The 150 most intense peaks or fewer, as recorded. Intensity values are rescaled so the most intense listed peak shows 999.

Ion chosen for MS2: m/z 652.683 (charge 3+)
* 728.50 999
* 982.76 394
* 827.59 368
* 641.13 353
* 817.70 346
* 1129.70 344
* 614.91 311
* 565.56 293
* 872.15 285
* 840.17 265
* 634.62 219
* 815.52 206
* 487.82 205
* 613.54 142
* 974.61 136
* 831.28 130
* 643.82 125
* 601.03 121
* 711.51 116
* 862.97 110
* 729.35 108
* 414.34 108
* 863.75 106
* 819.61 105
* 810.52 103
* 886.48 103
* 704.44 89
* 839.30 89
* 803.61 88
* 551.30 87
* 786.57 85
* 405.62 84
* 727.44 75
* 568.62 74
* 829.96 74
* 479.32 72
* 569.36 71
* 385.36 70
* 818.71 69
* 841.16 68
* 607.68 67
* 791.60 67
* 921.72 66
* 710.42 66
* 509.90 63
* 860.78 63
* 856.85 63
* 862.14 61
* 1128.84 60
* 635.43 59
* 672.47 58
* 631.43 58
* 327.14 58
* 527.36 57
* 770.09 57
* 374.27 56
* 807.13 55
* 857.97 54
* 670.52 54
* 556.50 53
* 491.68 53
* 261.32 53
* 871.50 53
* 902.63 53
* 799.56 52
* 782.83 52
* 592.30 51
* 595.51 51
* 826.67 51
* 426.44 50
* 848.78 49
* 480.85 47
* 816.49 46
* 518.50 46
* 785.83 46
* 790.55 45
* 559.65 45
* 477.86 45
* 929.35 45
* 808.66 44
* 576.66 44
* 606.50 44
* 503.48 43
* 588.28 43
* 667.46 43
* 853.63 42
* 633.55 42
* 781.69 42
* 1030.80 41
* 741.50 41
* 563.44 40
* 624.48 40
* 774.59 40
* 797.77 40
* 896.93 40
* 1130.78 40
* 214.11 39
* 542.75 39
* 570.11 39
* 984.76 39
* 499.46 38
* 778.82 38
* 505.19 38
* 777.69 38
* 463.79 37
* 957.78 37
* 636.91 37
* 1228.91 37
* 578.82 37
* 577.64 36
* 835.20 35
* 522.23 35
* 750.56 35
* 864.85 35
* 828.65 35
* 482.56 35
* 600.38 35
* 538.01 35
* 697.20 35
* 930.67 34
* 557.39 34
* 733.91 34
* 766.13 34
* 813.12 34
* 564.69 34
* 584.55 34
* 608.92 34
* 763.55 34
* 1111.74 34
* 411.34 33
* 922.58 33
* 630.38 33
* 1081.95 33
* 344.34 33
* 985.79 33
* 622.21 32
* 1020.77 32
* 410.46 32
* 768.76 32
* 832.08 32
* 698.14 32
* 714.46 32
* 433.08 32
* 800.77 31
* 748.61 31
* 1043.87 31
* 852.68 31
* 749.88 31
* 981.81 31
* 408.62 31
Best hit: VNIVK[Label:13C(6)15N(2)]GEAYFVDNNSLR[Label:13C(6)15N(4)]
Estimated confidence: confident, 99%
Modifications: a heavy SILAC label on K5 and a heavy SILAC label on R17
Theoretical neutral mass: 1955.0231 Da
Matched intensity: 39%
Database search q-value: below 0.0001
Precursor neutral mass: 1955.027 Da
Matched peaks:
mz,ion
385.36,y3+
414.34,y7++
426.44,b4+
487.82,y8++
499.46,y4+
565.56,b10++
613.54,y5+
614.91,b11++
711.51,y6-NH3+
728.50,y6+
729.35,y6+ isotope
748.61,b7+
786.57,b14++
810.52,y7-NH3+
815.52,y14++
819.61,b8+
827.59,y7+
828.65,y7+ isotope
872.15,y15++
886.48,b16++
974.61,y8+
982.76,b9+
1129.70,b10+
1130.78,b10+ isotope

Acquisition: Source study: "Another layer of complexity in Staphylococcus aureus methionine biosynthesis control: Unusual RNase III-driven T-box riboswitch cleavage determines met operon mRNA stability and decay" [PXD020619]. Source species: Staphylococcus aureus subsp. aureus str. Newman. Cleaved with trypsin. Which fragmentation method? CID. Expect fragment mass errors of up to 0.5 m/z.